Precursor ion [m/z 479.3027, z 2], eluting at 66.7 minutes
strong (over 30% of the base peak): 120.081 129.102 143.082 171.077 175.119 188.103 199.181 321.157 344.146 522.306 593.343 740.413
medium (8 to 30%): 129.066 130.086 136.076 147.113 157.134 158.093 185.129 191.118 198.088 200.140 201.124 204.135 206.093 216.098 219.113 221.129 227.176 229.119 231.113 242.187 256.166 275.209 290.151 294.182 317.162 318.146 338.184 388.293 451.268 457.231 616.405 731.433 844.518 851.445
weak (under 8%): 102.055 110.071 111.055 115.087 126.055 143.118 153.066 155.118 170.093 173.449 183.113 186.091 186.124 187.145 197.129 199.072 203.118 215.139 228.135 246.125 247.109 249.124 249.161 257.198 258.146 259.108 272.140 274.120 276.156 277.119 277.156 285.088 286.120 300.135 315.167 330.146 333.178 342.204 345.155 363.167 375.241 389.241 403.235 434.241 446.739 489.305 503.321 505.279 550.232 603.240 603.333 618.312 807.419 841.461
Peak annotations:
| m/z | ion |
|---|---|
| 147.113 | y1 |
| 275.209 | y2 |
| 388.293 | y3 |
| 503.321 | y4 |
| 616.405 | y5 |
| 731.433 | y6 |
| 844.518 | y7 |
| 227.176 | b2 |
| 342.204 | b3 |
| 129.102 | y1-H2O |
| 130.086 | y1-NH3 |
| 257.198 | y2-H2O |
| 199.181 | a2 |
Peptide matches:
1. LLDIDIKK - probable
Formula: C44H80N10O13
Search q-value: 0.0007
Protein: DNA 3'-5' helicase (pcrA, D5RAK1)
Protein positions: 634-641
Species: Fusobacterium nucleatum
Neutral mass: 956.591 Da
Order not fixed by the main ion series: none

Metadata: In terms of species, the sample is from Fusobacterium nucleatum subsp. nucleatum ATCC 23726. Protease used: trypsin. The fragmentation method was HCD, and the measurements were made on Orbitrap Fusion.